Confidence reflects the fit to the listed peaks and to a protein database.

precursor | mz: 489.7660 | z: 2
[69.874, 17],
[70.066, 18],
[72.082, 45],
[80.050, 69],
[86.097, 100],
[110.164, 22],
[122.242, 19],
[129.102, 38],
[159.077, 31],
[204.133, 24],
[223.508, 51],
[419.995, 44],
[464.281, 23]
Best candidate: ASNEIFIGK (90%)
Formula: C44H71N11O14
Theoretical neutral mass: 977.5182 Da
Matched intensity: 43%
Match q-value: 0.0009
Source protein: DNA/RNA-binding protein Alba (albA, A0A060HMU9)
Location: 13-21
Protein's organism: Nitrososphaera viennensis
Residues whose order the peaks leave open: A1-S2, N3-I5, F6-I7, G8-K9
Assigned peaks: 86.097 immonium L/I, 129.102 y1-18, 159.077 b2, 204.133 y2, 464.281 y4

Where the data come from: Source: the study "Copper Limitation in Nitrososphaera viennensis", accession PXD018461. This one is from Nitrososphaera viennensis EN76. The sample: strain: EN76; material: cells; treatment: copper limitation (TETA chelator); time: 13 days; extract: TRIzol protein extract. Peptides were produced with trypsin as the protease. Source instrument: Q Exactive Plus. Fragments with a clear isotope pattern were recalculated as singly charged ions.